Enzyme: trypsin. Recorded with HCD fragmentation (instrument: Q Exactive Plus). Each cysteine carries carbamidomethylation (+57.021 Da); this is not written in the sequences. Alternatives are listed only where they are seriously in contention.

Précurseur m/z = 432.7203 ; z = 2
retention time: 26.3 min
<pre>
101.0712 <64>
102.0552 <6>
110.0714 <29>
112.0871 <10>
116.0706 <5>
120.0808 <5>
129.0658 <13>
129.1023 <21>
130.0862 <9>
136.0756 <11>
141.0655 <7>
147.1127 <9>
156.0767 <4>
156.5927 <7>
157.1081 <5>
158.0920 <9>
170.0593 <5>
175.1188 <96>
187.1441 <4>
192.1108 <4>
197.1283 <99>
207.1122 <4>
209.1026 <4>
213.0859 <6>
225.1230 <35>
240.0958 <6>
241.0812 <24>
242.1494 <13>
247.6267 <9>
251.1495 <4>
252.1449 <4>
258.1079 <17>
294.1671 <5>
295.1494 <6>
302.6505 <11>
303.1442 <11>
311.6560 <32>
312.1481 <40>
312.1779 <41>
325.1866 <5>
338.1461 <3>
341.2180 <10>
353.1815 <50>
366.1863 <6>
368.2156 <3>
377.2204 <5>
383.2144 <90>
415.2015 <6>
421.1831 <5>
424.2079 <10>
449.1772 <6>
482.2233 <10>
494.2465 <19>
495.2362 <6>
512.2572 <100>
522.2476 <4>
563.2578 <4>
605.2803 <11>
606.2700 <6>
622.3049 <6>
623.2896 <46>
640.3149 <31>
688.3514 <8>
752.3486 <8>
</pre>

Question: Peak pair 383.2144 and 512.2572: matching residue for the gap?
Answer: Peak-to-peak difference 129.0428; matches glutamate (E), residue mass 129.0426.

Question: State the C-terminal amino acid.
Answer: R, that is, arginine.

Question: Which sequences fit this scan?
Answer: (-17.03)-QLQEAHR [very strong]

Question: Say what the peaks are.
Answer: 175.1188 is y1, 312.1779 is y2, 383.2144 is y3, 512.2572 is y4, 640.3149 is y5, 225.1230 is b2, 353.1815 is b3, 482.2233 is b4, 157.1081 is y1-H2O, 158.0920 is y1-NH3, 294.1671 is y2-H2O, 295.1494 is y2-NH3, 366.1863 is y3-NH3, 494.2465 is y4-H2O, 247.6267 is y4-H2O++, 622.3049 is y5-H2O, 623.2896 is y5-NH3, 311.6560 is y5-H2O++, 312.1481 is y5-NH3++, 207.1122 is b2-H2O, 197.1283 is a2, 325.1866 is a3, 424.2079 is p-NH3++, 209.1026 is int(AH), 240.0958 is int(QE-H2O), 242.1494 is int(LQ), 258.1079 is int(QE), 338.1461 is int(EAH), 101.0712 is Q immonium, 102.0552 is E immonium, 110.0714 is H immonium, 112.0871 is R-NH3 immonium

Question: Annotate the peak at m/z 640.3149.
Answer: Identity of m/z 640.3149: y5 - the last 5 residues (QEAHR), charge 1+.

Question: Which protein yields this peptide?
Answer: Utrophin (UTRN, P46939), residues 2794 to 2800.

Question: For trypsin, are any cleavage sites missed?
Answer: None present.

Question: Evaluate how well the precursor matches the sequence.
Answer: Against the calculated m/z of 432.7198, the error is +1.3 ppm.